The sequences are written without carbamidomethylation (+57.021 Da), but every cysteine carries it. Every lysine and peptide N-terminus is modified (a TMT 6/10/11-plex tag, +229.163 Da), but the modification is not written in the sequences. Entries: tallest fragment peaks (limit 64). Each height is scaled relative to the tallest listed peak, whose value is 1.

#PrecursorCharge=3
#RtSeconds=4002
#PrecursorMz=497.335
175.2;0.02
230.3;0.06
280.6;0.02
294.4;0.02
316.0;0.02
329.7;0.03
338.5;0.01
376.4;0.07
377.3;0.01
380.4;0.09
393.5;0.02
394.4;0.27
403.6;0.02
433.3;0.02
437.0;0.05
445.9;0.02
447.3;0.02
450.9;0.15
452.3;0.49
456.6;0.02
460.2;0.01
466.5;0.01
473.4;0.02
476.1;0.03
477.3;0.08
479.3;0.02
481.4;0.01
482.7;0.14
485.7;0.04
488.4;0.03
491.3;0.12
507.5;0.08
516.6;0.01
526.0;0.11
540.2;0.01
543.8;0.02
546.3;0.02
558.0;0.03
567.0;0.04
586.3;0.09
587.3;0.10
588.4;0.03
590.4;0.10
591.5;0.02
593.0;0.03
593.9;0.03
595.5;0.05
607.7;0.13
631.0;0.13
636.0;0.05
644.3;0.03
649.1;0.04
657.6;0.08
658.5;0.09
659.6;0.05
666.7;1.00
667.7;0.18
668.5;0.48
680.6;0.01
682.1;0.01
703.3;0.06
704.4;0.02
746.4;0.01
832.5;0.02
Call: AKEILTK (80%) or KALEITK (5%)
Annotated peaks (first sequence): 394.4 [b3++] | 450.9 [b4++] | 491.3 [p-H2O+++] | 590.4 [y3] | 658.5 [b2] | 477.3 [y2] | 507.5 [b5++] | 376.4 [y1] | 703.3 [y4] | 595.5 [y6++] | 558.0 [b6++] | 329.7 [b2++] | 591.5 [y3 isotope] | 832.5 [y5] | 704.4 [y4 isotope] | 377.3 [y1 isotope]

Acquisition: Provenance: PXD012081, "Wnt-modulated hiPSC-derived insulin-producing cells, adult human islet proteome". The sample comes from Homo sapiens. Sample conditions: run type: fraction series; material: hiPSC-derived pancreatic endocrine cells and adult pancreatic islets (mixed in TMT pool); extract: basic pH reversed-phase peptide fraction. Proteolytic enzyme: trypsin. Peptides were fragmented with CID and the spectra were recorded on Orbitrap Fusion. The fragment scans are low resolution (about ±0.5 m/z).